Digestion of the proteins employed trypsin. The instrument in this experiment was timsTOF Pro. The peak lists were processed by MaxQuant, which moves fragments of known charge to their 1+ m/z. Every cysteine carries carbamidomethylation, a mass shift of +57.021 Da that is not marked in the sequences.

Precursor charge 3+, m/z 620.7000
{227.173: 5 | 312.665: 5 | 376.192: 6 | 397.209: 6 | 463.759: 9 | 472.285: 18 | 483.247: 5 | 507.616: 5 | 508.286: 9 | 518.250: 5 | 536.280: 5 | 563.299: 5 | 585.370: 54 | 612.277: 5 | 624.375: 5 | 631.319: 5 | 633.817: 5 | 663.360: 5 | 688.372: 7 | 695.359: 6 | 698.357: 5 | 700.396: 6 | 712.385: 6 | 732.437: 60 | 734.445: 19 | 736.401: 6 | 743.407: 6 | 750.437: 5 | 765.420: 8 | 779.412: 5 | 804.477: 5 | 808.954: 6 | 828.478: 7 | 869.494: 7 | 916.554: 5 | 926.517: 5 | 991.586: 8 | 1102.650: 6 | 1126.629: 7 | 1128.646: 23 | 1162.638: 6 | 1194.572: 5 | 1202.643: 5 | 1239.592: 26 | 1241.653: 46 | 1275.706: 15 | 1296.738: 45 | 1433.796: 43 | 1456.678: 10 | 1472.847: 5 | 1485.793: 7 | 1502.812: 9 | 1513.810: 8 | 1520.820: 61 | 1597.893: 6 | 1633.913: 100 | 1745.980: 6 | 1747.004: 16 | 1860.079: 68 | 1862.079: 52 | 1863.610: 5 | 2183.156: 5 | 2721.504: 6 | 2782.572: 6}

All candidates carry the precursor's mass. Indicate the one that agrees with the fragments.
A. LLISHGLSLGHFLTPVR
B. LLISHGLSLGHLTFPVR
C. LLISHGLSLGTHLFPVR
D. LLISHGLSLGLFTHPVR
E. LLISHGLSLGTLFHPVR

LLISHGLSLGHFLTPVR, option A.

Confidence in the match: 99%
Fragment assignments: b2 = 227.173, y8++ = 463.759, y4 = 472.285, y14+++ = 507.616, y5 = 585.370, y6 = 732.437, b7 = 734.445, y15-NH3++ = 808.954, y7 = 869.494, b9-H2O = 916.554, y8 = 926.517, b10 = 991.586, y10 = 1126.629, b11 = 1128.646, b12 = 1275.706, y12 = 1296.738, y13 = 1433.796, y14-H2O = 1502.812, y14 = 1520.820, y15 = 1633.913, y16 = 1747.004, p = 1860.079